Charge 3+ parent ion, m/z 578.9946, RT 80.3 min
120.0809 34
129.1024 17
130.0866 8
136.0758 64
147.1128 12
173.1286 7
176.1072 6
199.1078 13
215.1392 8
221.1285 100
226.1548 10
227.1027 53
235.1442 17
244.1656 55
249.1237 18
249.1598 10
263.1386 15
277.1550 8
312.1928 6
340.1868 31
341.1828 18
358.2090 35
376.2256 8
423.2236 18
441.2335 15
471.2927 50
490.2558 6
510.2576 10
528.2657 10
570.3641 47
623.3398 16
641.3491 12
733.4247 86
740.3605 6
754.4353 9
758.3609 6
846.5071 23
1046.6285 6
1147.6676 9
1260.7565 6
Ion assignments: 221.1285 = a2, 733.4247 = y6, 136.0758 = imm(Y), 244.1656 = y2, 227.1027 = int(PE), 471.2927 = y4, 570.3641 = y5, 358.2090 = y3, 120.0809 = imm(F), 340.1868 = int(PEI), 846.5071 = y7, 249.1237 = b2, 341.1828 = y3-NH3, 235.1442 = int(YV-CO), 129.1024 = y1-H2O, 441.2335 = int(PEIT), 263.1386 = int(YV), 199.1078 = int(PE-CO), 641.3491 = int(PEITSL), 147.1128 = y1, 528.2657 = int(PEITS), 249.1598 = int(LY-CO), 226.1548 = y2-H2O, 1147.6676 = y10, 215.1392 = int(IT), 376.2256 = int(LYV), 130.0866 = y1-NH3, 277.1550 = int(LY), 1260.7565 = y11, 1046.6285 = y9
Top candidate: TFPEITSLLYVINPK [0.99]
Modifications: none
Formula: C83H131N17O23
Precursor error: +0.9 ppm
Explained intensity: 90%
Bond coverage: 11 of 14
Measured neutral mass: 1733.962 Da

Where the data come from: This sample is of Maribacter sp. MAR_2009_72 origin. Sample conditions: strain: MAR_2009_72 (DSM 29384); material: cells; medium: HaHa_100V with 0.3 g/L casamino acids; treatment: galactose; dose: 2 g/L; time: harvest at OD600 0.25. The protease here was trypsin. The instrument was Q Exactive HF, and the fragmentation method was HCD.